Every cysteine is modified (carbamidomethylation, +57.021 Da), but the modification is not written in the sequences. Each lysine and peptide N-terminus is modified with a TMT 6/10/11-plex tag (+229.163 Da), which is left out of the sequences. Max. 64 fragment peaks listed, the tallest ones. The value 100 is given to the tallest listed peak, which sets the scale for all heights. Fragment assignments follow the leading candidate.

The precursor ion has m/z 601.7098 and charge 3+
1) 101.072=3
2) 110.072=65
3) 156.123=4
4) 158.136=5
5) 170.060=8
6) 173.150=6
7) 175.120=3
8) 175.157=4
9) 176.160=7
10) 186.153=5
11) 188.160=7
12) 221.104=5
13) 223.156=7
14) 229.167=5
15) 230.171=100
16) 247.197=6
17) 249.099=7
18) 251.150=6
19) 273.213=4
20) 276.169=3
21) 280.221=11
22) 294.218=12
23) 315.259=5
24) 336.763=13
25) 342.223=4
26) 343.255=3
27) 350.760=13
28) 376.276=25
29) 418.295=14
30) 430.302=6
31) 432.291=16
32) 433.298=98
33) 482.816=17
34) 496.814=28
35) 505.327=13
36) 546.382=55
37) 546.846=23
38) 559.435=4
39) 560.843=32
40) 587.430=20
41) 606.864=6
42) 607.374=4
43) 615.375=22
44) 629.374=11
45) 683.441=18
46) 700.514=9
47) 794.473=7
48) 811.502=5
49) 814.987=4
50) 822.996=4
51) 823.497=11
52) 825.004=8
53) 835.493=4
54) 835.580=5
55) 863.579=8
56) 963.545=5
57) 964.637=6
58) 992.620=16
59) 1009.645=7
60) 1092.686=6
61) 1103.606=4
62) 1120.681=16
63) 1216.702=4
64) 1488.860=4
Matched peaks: imm Q = 101.072, imm H = 110.072, HL-CO internal = 223.156, tag ion = 230.171, HL internal = 251.150, b1 2+ = 294.218, y4 2+ = 342.223, b2 2+ = 350.760, y1 = 376.276, b3 2+ = 432.291, y2 = 433.298, b4 2+ = 496.814, y3 = 546.382, a1 = 559.435, b5 2+ = 560.843, b1 = 587.430, b6 2+ = 629.374, y4 = 683.441, b2 = 700.514, y5-NH3 = 794.473, y5 = 811.502, a3 = 835.580, b3 = 863.579, b4 = 992.620, a5 = 1092.686, y7 = 1103.606, b5 = 1120.681, y8 = 1216.702
Potential peptides:
* KLYEQHLGK [confident, 99%]
Mods: only the fixed ones; Formula: C75[13C]12H142N17[15N]3O20; Precursor mass error: +2.9 ppm; Matched intensity: 69%; Bond coverage: 8 of 8; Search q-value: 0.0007; Neutral mass: 1802.108 Da; Peptide ends: one end was not made by the enzyme; Stretches of unproven order: none

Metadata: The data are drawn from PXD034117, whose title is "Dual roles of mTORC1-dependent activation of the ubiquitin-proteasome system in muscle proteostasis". Organism(s): Mus musculus. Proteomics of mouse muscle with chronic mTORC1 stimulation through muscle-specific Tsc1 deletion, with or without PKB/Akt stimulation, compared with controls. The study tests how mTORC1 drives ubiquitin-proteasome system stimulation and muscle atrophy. Experimental condition: material: skeletal muscle. The peptides result from digestion with trypsin. The instrument was Q Exactive HF.